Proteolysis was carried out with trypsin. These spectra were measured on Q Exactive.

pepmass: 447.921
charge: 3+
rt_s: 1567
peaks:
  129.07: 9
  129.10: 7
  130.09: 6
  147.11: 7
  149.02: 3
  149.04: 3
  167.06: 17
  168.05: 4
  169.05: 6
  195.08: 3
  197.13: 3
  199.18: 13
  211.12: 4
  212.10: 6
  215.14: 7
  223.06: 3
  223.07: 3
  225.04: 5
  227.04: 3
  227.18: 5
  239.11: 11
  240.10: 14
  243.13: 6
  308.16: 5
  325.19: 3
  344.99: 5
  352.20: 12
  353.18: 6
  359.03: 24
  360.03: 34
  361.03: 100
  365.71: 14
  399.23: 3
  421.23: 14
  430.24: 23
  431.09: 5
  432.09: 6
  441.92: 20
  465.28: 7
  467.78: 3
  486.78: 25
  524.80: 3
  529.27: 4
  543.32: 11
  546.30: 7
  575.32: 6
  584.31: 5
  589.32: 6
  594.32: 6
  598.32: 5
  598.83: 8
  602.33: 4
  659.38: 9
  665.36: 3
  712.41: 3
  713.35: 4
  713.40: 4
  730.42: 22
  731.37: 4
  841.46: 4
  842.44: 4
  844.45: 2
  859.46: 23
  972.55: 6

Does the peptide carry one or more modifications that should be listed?
No reportable modification.

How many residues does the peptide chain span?
11 residues.

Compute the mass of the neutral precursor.
It is 1340.741 Da, since (m/z − 1.00728) × 3 gives that value.

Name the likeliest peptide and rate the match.
- QQLLEAIRNEK | 0.99

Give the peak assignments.
147.11: y1; 546.30: y4; 659.38: y5; 730.42: y6; 365.71: y6++; 859.46: y7; 430.24: y7++; 972.55: y8; 486.78: y8++; 543.32: y9++; 598.32: b10++; 129.10: y1-H2O; 130.09: y1-NH3; 529.27: y4-NH3; 712.41: y6-H2O; 713.40: y6-NH3; 841.46: y7-H2O; 842.44: y7-NH3; 421.23: y7-H2O++; 598.83: y10-NH3++; 239.11: b2-H2O; 240.10: b2-NH3; 352.20: b3-H2O; 353.18: b3-NH3; 465.28: b4-H2O; 594.32: b5-H2O; 665.36: b6-H2O; 467.78: b8-H2O++; 524.80: b9-H2O++; 589.32: b10-H2O++; 441.92: precursor-H2O+++; 199.18: internal LL-CO; 215.14: internal LE-CO; 227.18: internal LL; 243.13: internal LE

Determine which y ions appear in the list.
y1, y4, y5, y6, y7, y8 and y9.

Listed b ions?
b10.

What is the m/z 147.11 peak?
Ion y1 is the peak at m/z 147.11: the last residue (K), charge 1+.

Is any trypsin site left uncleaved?
It contains 1, located after R8.